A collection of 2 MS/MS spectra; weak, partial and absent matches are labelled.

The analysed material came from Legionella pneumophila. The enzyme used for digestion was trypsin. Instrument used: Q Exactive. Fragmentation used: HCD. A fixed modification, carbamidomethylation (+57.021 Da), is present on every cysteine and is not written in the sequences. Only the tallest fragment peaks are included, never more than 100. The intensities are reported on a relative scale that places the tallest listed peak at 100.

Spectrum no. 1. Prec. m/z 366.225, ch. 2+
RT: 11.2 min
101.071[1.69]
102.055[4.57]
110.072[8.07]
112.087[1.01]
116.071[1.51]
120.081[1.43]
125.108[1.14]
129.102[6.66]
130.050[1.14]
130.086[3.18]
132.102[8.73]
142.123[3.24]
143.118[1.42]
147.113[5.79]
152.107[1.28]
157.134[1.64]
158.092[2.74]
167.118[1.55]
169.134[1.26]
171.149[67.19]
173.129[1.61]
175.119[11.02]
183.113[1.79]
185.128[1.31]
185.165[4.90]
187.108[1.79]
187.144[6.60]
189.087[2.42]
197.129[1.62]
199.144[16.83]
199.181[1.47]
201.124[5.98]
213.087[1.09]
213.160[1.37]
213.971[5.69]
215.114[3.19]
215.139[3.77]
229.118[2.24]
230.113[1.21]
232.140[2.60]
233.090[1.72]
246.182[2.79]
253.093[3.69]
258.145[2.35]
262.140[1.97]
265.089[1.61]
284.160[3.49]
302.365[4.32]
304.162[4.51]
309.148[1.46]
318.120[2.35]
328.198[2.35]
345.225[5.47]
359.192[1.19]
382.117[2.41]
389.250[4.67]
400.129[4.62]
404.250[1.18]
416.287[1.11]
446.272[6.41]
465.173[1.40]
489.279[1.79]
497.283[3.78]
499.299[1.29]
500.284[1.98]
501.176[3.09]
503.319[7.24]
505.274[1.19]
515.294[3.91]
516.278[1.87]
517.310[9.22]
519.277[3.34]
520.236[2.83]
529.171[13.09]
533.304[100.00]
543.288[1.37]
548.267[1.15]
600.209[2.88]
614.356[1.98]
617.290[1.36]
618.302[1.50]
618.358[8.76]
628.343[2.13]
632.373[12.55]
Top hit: VVSTIGR, probability 0.50; or VVSTLGR, probability 0.50
Mass alone cannot separate the I and L versions.
Fragment assignments under the best match:
immonium R-NH3 112.09
y1-NH3 158.09
a2 171.15
y1 175.12
int. VS 187.11
int. TI-CO 187.14
int. ST 189.09
int. TI-H2O 197.13
b2 199.14
y2-NH3 215.11
int. TI 215.14
y2 232.14
y3-NH3 328.20
y3 345.23
int. STIG 359.19
y4 446.27
y5-H2O 515.29
y5-NH3 516.28
y5 533.30
y6 632.37

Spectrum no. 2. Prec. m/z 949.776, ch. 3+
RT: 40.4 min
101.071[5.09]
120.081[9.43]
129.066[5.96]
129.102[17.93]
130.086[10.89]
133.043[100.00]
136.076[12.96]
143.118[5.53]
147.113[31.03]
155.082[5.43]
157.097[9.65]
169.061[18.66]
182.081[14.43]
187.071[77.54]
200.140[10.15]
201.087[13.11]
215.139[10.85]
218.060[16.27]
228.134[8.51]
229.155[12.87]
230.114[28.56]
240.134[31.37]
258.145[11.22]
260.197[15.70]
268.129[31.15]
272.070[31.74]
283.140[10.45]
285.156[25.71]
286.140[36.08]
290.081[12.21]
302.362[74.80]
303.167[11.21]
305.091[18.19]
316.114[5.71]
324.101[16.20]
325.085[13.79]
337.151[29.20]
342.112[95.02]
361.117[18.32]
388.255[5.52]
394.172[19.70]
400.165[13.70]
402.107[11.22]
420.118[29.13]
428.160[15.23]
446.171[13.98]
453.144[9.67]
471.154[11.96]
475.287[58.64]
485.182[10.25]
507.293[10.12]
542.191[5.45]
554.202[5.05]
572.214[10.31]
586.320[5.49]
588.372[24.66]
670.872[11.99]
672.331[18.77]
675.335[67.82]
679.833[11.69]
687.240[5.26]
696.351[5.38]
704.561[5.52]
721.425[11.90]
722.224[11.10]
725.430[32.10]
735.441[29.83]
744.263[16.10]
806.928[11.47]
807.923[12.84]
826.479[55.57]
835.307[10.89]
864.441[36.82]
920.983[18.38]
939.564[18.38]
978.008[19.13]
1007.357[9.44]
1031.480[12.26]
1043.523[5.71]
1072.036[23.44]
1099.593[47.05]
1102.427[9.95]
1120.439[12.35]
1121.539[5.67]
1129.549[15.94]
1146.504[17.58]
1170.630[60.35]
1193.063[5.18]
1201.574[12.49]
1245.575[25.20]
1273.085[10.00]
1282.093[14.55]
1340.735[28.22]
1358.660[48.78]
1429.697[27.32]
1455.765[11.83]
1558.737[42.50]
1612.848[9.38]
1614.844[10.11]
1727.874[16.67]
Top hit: EGVCGSDGMNIN[Deamidated]GTNGLACITHISQLK, probability 0.45; or EGVCGSDGMNIN[Deamidated]GTNGLACITHLSQLK, probability 0.45; or EGVCGSDGMNINGTN[Deamidated]GLACITHISQLK, probability 0.05
Fragment assignments under the best match:
immonium Q 101.07
y1-H2O 129.10
y1-NH3 130.09
immonium C(cam) 133.04
y1 147.11
int. GV 157.10
b2-H2O 169.06
b2 187.07
int. NI-CO 200.14
int. IT 215.14
int. CG 218.06
int. NI 228.13
a3 258.15
y2 260.20
b3-H2O 268.13
int. NGL 285.16
b3 286.14
int. CGS 305.09
y3 388.26
int. CGSD 420.12
b4-H2O 428.16
b4 446.17
y4 475.29
b5-H2O 485.18
b6-H2O 572.21
y5 588.37
y12²⁺ 670.87
b7-H2O 687.24
y6 725.43
b8-H2O 744.26
y15²⁺ 806.93
y7 826.48
y16²⁺ 864.44
y17²⁺ 920.98
y8 939.56
y18²⁺ 978.01
b10 1007.36
y19²⁺ 1043.52
y20²⁺ 1072.04
y9 1099.59
b11-H2O 1102.43
b11 1120.44
y21²⁺ 1129.55
y10 1170.63
y23-NH3²⁺ 1193.06
y23²⁺ 1201.57
y24-NH3²⁺ 1273.09
y12 1340.74
y15 1612.85
y16 1727.87